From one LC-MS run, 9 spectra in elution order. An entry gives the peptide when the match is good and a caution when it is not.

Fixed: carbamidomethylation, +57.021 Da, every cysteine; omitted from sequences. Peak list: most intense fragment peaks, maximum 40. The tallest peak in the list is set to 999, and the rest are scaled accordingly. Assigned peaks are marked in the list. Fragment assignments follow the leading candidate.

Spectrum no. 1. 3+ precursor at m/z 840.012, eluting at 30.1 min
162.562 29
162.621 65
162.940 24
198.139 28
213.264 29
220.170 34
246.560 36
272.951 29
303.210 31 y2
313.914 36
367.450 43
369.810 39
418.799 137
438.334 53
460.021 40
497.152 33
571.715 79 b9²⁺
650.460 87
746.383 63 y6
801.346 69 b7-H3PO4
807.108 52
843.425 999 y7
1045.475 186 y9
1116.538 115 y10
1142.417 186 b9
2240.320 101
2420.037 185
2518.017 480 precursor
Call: MLRS[Phospho]DSEENMEASDPAQDEKR
Posterior probability: 0.50
Other candidates: MLRSDS[Phospho]EENMEASDPAQDEKR (prob. 0.40)
Too few site-determining ions to place the modification firmly.
Protein: Amyloid-beta A4 precursor protein-binding family A member 1-like isoform X1 (LOC113080566, A0A6P6NHC0) | Neutral mass: 2517.014 Da

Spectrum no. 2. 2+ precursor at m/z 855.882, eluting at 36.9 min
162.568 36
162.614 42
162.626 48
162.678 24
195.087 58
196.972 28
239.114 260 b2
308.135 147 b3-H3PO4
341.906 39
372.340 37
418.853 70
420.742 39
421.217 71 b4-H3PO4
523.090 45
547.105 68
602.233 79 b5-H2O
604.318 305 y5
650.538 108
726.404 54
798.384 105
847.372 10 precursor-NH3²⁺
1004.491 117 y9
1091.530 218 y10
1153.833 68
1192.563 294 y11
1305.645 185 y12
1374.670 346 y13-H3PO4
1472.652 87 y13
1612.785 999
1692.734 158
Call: THS[Phospho]LTSSQNAPNAFR
Posterior probability: 0.90
Molecular formula: C68H108N23O27P | Share of listed intensity explained: 51% | Protein: Rab-3A-interacting protein-like isoform X1 (LOC113057216, A0A6P6LA16) | Neutral mass: 1709.749 Da

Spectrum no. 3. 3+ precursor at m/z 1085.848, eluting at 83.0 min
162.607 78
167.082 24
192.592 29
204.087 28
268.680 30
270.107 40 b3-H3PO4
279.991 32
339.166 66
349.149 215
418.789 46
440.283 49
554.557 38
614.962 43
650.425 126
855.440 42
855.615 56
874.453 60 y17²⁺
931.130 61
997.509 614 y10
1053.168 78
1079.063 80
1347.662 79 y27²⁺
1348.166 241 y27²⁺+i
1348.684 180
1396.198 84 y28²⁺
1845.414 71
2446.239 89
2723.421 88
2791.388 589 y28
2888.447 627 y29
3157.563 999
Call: [Acetyl]-SAS[Phospho]PPPPAASDHLSAPEPDALKPAGPTPSQSR
Posterior probability: 0.30
Other candidates: [Acetyl]-S[Phospho]ASPPPPAASDHLSAPEPDALKPAGPTPSQSR (prob. 0.30)
Too few site-determining ions to place the modification firmly.
Neutral mass: 3254.522 Da

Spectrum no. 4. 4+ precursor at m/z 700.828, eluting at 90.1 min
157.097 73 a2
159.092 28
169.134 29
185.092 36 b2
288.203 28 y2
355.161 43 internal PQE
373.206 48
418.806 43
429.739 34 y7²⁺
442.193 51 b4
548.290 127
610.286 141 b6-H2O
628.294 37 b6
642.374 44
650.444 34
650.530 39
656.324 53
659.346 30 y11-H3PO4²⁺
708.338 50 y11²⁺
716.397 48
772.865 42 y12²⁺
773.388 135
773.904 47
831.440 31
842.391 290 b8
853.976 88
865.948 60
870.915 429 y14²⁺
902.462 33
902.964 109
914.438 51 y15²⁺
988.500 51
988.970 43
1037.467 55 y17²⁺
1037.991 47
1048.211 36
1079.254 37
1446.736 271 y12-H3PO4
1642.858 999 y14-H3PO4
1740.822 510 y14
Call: SPQESVVDMSPVESFRS[Phospho]PSKEELR
Posterior probability: 0.60
Other candidates: SPQESVVDMSPVES[Phospho]FRSPSKEELR (prob. 0.25)
Too few site-determining ions to place the modification firmly.
Protein: Syndetin-like isoform X1 (LOC113062046, A0A6P6LV77) | Neutral mass: 2799.283 Da

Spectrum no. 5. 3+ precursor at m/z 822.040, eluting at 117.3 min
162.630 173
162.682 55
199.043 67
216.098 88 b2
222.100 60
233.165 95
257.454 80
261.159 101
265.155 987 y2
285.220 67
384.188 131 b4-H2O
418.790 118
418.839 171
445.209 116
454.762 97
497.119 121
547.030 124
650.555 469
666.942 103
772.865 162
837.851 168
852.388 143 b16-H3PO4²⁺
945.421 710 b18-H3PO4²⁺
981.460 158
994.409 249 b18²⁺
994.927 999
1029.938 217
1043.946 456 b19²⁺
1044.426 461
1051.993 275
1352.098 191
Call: SQSVDVSSVHHNDS[Phospho]LEEGVIFV
Posterior probability: 0.20
Other candidates: SQS[Phospho]VDVSSVHHNDSLEEGVIFV (prob. 0.15); SQSVDVS[Phospho]SVHHNDSLEEGVIFV (prob. 0.10); SQSVDVSS[Phospho]VHHNDSLEEGVIFV (prob. 0.10)
Too few site-determining ions to place the modification firmly.
Neutral mass: 2463.098 Da

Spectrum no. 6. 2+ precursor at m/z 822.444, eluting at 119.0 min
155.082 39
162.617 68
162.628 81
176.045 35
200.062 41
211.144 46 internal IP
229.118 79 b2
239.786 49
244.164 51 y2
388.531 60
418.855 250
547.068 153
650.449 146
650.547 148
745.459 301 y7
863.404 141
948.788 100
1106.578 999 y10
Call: VEIPVPPS[Phospho]PPPPIPK
Posterior probability: 0.90
Molecular formula: C76H123N16O22P | Share of listed intensity explained: 53% | Neutral mass: 1642.873 Da

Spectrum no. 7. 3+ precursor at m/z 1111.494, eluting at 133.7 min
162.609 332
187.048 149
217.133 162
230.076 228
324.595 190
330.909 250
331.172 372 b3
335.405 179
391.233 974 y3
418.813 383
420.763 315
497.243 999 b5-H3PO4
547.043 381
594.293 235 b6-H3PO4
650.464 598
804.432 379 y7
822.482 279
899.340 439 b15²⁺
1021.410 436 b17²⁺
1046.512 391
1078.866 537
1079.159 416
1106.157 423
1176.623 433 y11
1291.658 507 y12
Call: SSRPS[Phospho]PVYMHTEDDDLMDSALTGNLEPFK
Posterior probability: 0.70
Other candidates: S[Phospho]SRPSPVYMHTEDDDLMDSALTGNLEPFK (prob. 0.05); SSRPSPVY[Phospho]MHTEDDDLMDSALTGNLEPFK (prob. 0.05)
Too few site-determining ions to place the modification firmly.
Protein: Mediator of RNA polymerase II transcription subunit 1 (med1, A0A6P6MNU7) | Neutral mass: 3331.460 Da

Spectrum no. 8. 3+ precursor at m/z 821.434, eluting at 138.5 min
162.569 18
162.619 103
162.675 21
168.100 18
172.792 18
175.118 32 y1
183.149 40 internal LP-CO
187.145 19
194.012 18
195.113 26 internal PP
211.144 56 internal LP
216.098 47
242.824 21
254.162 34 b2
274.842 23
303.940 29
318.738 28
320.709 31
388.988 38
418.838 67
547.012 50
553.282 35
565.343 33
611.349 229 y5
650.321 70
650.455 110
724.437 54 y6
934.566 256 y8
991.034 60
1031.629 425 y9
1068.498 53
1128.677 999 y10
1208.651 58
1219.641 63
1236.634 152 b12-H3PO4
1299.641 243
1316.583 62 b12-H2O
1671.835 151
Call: RPMETAAIS[Phospho]PSLPPPLIPLPER
Posterior probability: 0.75
Other candidates: RPMETAAISPS[Phospho]LPPPLIPLPER (prob. 0.10)
Too few site-determining ions to place the modification firmly.
Protein: Sorting nexin-15 (LOC113052240, A0A6P6KMQ6) | Neutral mass: 2461.280 Da

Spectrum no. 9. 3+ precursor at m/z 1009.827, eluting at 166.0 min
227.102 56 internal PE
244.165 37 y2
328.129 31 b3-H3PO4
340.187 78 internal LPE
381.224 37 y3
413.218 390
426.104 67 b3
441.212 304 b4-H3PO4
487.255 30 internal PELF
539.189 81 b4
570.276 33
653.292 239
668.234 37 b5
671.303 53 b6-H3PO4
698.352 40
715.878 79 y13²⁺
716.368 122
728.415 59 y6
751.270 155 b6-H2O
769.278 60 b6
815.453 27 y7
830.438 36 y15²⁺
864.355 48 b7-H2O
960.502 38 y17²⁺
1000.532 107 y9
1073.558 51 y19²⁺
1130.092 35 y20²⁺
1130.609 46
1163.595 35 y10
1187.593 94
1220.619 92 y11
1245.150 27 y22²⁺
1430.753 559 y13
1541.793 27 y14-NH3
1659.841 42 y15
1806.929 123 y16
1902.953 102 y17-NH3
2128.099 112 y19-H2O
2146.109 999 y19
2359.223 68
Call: [Gln->pyro-Glu]-QFS[Phospho]IETLPELFTQPLGYGQSPHLHPK
Posterior probability: 0.99
Molecular formula: C138H204N33O42P | Share of listed intensity explained: 78% | Protein: Protein shisa-9-like isoform X1 (LOC113046825, A0A6P6JUT6) | Neutral mass: 3026.459 Da

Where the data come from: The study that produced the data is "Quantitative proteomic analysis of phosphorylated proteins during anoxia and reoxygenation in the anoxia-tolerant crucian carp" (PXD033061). The sample analysed here came from Carassius carassius. Digestion of the proteins employed trypsin. MS used: Q Exactive.